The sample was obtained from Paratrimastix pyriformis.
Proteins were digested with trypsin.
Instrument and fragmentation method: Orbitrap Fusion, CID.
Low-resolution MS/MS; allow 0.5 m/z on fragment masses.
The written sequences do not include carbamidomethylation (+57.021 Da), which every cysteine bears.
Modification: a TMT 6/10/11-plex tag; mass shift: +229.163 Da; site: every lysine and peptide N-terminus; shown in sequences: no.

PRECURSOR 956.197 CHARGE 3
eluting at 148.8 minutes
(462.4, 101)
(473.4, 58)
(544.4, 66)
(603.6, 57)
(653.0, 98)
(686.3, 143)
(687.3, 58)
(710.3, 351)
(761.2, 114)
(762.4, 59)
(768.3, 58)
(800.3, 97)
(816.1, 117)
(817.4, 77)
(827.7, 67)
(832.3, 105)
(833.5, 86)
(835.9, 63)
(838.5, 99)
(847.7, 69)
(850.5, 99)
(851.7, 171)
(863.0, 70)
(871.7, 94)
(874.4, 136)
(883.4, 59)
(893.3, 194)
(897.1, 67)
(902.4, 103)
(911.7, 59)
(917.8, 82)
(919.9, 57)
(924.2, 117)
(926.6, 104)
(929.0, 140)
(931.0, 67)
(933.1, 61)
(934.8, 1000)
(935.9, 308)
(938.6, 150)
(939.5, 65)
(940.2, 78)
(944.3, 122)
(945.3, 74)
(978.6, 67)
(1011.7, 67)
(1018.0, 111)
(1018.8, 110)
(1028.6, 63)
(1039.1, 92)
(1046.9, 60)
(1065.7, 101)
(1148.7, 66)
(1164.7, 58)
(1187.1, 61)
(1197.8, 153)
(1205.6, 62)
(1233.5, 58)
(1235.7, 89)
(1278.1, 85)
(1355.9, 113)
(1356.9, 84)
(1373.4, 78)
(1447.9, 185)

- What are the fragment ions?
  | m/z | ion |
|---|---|
| 710.3 | b9^2+ |
| 1447.9 | y14 |
| 1197.8 | y20^2+ |
| 1018.0 | y17^2+ |
| 832.3 | b6 |
| 1065.7 | y10 |
| 653.0 | b8^2+ |
| 1235.7 | y12 |
| 978.6 | y9 |
| 473.4 | b3 |
| 1164.7 | y11 |

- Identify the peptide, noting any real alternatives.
  * ATAPFDKDDVLAVSFVTAASNLR (99%)

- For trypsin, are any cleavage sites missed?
  1 skipped, after K7.